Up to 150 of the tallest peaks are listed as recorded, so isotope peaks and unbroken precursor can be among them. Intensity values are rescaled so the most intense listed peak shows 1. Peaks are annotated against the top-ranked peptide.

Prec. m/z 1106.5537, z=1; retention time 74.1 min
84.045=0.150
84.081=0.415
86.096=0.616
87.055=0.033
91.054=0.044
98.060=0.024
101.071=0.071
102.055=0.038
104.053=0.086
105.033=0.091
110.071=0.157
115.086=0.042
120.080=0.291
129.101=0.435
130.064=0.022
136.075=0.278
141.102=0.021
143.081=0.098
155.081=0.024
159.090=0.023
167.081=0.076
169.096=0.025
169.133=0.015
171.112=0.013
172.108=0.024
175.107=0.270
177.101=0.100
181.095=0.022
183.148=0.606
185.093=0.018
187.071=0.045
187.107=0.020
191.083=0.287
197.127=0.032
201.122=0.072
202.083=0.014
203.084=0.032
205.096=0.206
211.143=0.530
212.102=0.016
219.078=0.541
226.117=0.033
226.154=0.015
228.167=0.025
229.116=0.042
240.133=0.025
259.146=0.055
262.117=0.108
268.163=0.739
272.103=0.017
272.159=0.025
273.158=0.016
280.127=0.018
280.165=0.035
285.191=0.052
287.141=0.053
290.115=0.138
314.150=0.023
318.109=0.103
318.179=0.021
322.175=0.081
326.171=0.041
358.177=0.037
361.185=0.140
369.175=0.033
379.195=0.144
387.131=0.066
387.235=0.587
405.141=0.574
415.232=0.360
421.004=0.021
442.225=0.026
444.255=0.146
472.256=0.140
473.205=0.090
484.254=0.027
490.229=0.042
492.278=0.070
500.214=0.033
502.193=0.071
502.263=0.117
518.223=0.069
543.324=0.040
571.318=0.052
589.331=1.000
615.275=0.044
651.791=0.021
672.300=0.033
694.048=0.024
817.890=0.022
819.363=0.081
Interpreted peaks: y2 175.11; y3 322.18; y4 379.20; y5 492.28; y6 589.33; b2 219.08; b3 290.12; b4 405.14; b5 518.22; b6 615.28; y4-H2O 361.19; b5-H2O 500.21; a2 191.08; a3 262.12; a5 490.23; int(PLG) 268.16; int(MAD) 318.11; int(LGF) 318.18; int(DIP) 326.17; int(PLGF) 415.23; imm. L/I 86.10; imm. M 104.05; imm. F 120.08
Hits:
#1 SMADIPLGFGV [99%]
Molecular formula: C50H79N11O15S
Precursor error: -1.2 ppm
Share of listed intensity explained: 50%
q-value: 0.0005
Species: Homo sapiens
Neutral mass: 1105.546 Da
Order taken from the database: S1-M2, G10-V11

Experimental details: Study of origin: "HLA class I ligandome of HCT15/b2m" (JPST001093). Source species: Homo sapiens. Immunopeptidomics study profiling the HLA class I ligandome (peptides presented by HLA class I) of the colorectal cancer cell line HCT15 carrying beta-2-microglobulin (HCT15/b2m). HLA class I complexes were immunoprecipitated with the W6/32 antibody and the eluted peptides analysed by LC-MS/MS; a single run is deposited. The peptides were not produced by a protease digestion step. Spectrometer: Q Exactive.